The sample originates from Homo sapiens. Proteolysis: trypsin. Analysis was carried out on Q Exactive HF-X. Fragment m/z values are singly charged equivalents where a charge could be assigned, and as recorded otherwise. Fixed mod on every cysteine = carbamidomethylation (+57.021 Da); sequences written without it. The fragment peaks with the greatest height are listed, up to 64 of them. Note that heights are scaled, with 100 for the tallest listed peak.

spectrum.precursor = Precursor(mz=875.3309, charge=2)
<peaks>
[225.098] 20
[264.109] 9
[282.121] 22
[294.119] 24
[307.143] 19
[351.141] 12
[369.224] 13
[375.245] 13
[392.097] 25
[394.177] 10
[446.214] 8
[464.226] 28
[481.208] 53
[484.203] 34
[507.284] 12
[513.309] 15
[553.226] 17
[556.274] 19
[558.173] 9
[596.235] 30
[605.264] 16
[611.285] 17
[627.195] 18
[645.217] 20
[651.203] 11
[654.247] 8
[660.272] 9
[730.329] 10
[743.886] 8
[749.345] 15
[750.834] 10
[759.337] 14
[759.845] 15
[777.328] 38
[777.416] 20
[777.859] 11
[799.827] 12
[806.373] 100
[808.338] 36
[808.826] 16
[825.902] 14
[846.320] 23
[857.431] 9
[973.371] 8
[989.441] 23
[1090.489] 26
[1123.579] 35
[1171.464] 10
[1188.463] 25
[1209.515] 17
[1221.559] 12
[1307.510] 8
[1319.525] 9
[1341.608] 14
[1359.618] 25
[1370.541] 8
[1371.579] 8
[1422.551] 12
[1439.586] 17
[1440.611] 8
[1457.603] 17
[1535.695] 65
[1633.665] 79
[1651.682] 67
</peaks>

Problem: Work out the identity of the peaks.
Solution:
y2+ +CK 307.143
y3+ +S 394.177
y4+ +S 481.208
y5+ +D 596.235
y7+ +PL 806.373
y8+ +S[Phospho] 973.371
y10+ +TN 1188.463
b3+ +GHS 282.121
y9-H3PO4+ 989.441
y10-H3PO4+ 1090.489
y13-H3PO4+ 1457.603
b3-H2O+ 264.109
b4-H3PO4+ 351.141
b5-H3PO4+ 464.226
b8-H3PO4+ 846.320
internal-HSS[Phospho] 392.097

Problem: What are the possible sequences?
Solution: GHSS[Phospho]LTNS[Phospho]PLDSSCK, 0.90; else GHS[Phospho]SLTNS[Phospho]PLDSSCK, 0.05
The site of the modification is ambiguous.

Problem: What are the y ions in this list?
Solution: y2, y3, y4, y5, y7, y8 and y10.